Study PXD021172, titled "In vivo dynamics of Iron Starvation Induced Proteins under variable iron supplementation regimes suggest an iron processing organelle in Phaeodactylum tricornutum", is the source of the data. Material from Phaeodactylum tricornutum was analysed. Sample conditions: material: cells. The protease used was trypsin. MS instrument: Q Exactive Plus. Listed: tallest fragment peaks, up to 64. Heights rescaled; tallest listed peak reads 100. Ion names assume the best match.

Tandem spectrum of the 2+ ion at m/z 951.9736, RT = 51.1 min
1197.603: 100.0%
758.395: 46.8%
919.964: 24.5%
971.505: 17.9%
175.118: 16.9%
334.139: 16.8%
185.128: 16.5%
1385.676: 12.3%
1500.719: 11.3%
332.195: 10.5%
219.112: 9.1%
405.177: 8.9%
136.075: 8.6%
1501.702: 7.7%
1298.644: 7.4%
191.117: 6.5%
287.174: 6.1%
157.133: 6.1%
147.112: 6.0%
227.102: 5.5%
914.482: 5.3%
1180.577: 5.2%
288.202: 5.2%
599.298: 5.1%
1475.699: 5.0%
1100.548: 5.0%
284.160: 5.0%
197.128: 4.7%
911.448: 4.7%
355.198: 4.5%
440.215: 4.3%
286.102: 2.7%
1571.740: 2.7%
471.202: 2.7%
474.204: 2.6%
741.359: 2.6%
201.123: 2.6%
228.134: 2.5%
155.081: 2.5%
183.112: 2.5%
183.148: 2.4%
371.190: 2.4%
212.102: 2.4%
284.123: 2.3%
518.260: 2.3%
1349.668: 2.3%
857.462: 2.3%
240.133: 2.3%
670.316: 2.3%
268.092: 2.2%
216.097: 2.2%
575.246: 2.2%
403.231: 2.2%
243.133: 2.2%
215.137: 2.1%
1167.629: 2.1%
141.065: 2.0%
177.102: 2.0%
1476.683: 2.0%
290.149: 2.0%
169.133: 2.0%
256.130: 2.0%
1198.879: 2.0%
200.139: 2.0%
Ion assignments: 175.118 -> y1, 288.202 -> y2, 758.395 -> y6, 857.462 -> y7, 914.482 -> y8, 971.505 -> y9, 1100.548 -> y10, 1197.603 -> y11, 599.298 -> y11 2+, 1298.644 -> y12, 1385.676 -> y13, 1571.740 -> y15, 185.128 -> b2, 332.195 -> b3, 403.231 -> b4, 518.260 -> b5, 1180.577 -> y11-NH3, 157.133 -> a2, 169.133 -> int(VP-CO), 191.117 -> int(AF-CO), 197.128 -> int(VP), 219.112 -> int(AF), 227.102 -> int(PE), 284.123 -> int(PEG), 290.149 -> int(AFA), 334.139 -> int(FAD), 405.177 -> int(AFAD), 440.215 -> int(PEGGV), 471.202 -> int(VPC[+57.0215]N)
ID: IAFADSTPEGGVPC[+57.0215]NVIR
Conf.: 99%
Monoisotopic mass: 1901.9305 Da; Matched intensity: 70%; Backbone bonds with an ion: 13 of 17; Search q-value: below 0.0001; Source protein: Cyclin-dependent kinase 2 homolog (PTTT1_LOCUS46187, A0A8J9X7J1)